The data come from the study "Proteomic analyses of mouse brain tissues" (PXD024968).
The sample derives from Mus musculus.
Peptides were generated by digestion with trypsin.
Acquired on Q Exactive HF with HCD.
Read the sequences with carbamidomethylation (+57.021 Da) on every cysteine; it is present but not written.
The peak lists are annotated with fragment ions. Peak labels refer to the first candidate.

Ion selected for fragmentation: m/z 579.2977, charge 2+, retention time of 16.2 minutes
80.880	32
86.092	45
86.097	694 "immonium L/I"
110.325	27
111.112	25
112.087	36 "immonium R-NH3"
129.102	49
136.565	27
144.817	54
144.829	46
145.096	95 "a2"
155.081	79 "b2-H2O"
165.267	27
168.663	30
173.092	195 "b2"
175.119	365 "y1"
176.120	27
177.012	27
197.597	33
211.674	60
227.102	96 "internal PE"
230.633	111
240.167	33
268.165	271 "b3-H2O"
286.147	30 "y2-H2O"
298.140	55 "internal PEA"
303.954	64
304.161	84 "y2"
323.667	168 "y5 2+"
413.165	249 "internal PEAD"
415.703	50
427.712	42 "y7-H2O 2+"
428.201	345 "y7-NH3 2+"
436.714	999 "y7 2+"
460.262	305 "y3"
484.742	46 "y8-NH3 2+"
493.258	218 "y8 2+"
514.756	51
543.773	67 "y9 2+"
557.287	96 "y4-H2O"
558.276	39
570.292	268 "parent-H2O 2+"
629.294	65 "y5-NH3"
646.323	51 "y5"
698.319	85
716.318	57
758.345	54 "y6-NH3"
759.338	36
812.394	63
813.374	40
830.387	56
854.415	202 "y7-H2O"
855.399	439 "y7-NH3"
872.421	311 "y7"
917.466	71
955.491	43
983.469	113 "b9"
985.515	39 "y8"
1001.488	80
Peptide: ATLPEADRER
Match probability: 0.99
Theoretical neutral mass: 1156.5836 Da | Error: -2.4 ppm | Explained intensity: 81% | Bond coverage: 7 of 9 | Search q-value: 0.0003 | Protein's organism: Mus musculus | Precursor neutral mass: 1156.581 Da | Order not fixed by the main ion series: P4-E5, A6-D7